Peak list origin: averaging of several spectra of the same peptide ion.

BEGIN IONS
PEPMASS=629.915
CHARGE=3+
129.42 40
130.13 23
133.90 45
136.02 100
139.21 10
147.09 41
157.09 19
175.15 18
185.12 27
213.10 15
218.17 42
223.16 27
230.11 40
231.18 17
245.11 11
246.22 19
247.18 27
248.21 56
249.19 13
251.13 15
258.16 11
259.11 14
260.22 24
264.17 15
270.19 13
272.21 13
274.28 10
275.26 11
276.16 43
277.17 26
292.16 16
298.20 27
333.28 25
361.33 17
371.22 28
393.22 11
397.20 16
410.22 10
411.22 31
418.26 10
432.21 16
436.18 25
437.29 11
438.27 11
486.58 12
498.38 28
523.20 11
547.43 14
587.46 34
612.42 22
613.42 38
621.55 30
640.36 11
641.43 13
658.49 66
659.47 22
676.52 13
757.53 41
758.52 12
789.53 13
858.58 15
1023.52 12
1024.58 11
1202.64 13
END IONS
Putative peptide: C[Carbamidomethyl]DC[Carbamidomethyl]SYDDNTVC[Carbamidomethyl]HITK
Confidence in the match: high, 99%
Also possible: n/a
Chemical formula: C74H114N22O30S3 | Share of listed intensity explained: 38% | Cleavages seen: 11 of 14
Matched peaks:
y1: 147.09
y2: 248.21
y3: 361.33
y4: 498.38
y5: 658.49
y6: 757.53
y7: 858.58
y10: 1202.64
b2: 276.16
b3: 436.18
b4: 523.20
y1-NH3: 130.13
y5-H2O: 640.36
y5-NH3: 641.43
b2-H2O: 258.16
b3-H2O: 418.26
imm(Y): 136.02
y5 isotope: 659.47
y6 isotope: 758.52

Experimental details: The sample under study is from Zea mays. The experiment used HCD for fragmentation. Fragment masses are of low resolution, good to about 0.5 m/z.